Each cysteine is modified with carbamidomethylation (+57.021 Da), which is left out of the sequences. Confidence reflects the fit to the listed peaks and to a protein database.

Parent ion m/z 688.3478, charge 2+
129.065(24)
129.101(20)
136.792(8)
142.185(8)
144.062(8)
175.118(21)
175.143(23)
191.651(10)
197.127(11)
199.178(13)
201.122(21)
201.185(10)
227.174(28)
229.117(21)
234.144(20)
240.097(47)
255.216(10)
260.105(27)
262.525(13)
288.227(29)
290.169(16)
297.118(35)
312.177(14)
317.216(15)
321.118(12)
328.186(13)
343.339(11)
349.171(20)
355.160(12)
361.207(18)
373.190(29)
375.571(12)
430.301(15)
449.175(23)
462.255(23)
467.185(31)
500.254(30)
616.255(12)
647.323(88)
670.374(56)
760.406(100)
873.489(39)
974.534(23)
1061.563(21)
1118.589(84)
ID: EQGSTIIFSTHR (99%)
Elemental formula: C59H94N18O20
Precursor error: -5.9 ppm
Share of listed intensity explained: 48%
Cleavages seen: 9 of 11
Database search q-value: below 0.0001
From protein: ABC transporter related (Fjoh_5049, A5F9S2)
Location: 180-191
Neutral mass: 1374.681 Da
Order taken from the database: E1-Q2, S9-T10
Labelled peaks: y1 +R (175.118), y2 +H (312.177), y4 +ST (500.254), y5 +F (647.323), y6 +I (760.406), y7 +I (873.489), y8 +T (974.534), y9 +S (1061.563), y10 +G (1118.589), b2-H2O (240.097), b3-H2O (297.118), int(II-CO) (199.178), int(II) (227.174)

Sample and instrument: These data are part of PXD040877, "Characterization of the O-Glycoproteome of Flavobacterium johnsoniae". Taxon: Flavobacterium johnsoniae UW101. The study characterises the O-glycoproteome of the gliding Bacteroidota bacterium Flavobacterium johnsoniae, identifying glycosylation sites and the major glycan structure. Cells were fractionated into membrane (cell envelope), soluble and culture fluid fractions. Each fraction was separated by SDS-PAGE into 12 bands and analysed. Experimental condition: strain: UW101; material: soluble fraction; extract: SDS-PAGE gel bands, trypsin digest. Protein cleavage by trypsin. Measured on Orbitrap Fusion Lumos.